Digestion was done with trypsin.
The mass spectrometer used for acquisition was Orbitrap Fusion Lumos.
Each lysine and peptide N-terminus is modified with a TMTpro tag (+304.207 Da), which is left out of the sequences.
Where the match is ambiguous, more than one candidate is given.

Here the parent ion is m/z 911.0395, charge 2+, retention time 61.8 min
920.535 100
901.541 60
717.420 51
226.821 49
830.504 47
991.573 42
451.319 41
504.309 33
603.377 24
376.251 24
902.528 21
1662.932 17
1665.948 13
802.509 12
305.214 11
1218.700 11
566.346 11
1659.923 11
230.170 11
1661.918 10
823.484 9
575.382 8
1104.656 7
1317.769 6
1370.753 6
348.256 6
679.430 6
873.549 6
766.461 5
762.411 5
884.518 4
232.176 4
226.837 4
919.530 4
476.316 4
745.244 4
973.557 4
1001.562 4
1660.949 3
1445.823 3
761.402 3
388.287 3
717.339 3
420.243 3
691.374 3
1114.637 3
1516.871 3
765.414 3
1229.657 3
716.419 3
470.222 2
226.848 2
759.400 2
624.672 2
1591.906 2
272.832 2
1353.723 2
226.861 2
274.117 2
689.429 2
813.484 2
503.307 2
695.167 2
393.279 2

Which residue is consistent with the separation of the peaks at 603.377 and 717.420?
Measured gap 114.043 versus residue mass 114.043: a match to asparagine (N).

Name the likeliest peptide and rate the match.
{"AQVNIAPGSLDK": "99%"}

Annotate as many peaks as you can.
y6 at 920.535, b6 at 901.541, b4 at 717.420, b5 at 830.504, y7 at 991.573, y1 at 451.319, b2 at 504.309, b3 at 603.377, b1 at 376.251, prec-NH3++ at 902.528, a5 at 802.509, cleaved tag at 305.214, y9 at 1218.700, y2 at 566.346, y5 at 823.484, a3 at 575.382, y8 at 1104.656, y10 at 1317.769, b11 at 1370.753, a1 at 348.256, y3 at 679.430, a6 at 873.549, y4 at 766.461, b6-NH3 at 884.518, a2 at 476.316, y7-H2O at 973.557, y11 at 1445.823, PGSLD internal at 470.222, b11-NH3 at 1353.723, a4 at 689.429, b5-NH3 at 813.484

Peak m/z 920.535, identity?
That's y6 at m/z 920.535, in other words the last 6 residues (PGSLDK), charge 1+.

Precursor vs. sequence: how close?
The theoretical value, m/z 911.0399, yields a relative error of -0.5 ppm.

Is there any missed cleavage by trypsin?
None present.